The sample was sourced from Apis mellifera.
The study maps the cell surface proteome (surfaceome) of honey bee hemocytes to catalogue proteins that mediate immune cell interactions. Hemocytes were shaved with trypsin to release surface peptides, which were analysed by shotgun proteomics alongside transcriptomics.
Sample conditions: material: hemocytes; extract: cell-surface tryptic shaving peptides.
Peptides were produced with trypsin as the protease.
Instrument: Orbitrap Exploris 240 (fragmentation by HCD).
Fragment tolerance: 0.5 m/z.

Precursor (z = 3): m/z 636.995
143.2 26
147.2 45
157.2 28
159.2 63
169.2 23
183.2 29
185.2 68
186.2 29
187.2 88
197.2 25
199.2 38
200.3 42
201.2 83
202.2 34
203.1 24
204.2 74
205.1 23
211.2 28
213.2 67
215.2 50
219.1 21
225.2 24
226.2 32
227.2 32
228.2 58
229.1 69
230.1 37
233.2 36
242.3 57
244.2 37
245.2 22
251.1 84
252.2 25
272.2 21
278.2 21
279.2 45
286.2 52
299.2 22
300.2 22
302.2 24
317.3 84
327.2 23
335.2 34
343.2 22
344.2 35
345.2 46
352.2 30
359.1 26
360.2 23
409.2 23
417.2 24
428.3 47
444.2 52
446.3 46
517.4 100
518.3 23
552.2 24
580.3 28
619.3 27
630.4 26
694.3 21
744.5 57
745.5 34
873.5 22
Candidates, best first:
  LKPDFGYNTENIAELGK - 0.99
Modifications: none
Elemental formula: C86H133N21O28
Calculated mass: 1907.9629 Da
Backbone bonds with an ion: 9 of 16
Protein match: Apolipophorins (LOC408961, A0A7M7SQ18)
Position in protein: 2428-2444
Organism: Apis mellifera
Peak identities:
* 147.2 = y1
* 204.2 = y2
* 225.2 = b2-NH3
* 242.3 = b2
* 299.2 = y3-H2O
* 300.2 = y3-NH3
* 317.3 = y3
* 446.3 = y4
* 517.4 = y5
* 518.3 = y5 isotope
* 630.4 = y6
* 744.5 = y7
* 745.5 = y7 isotope
* 873.5 = y8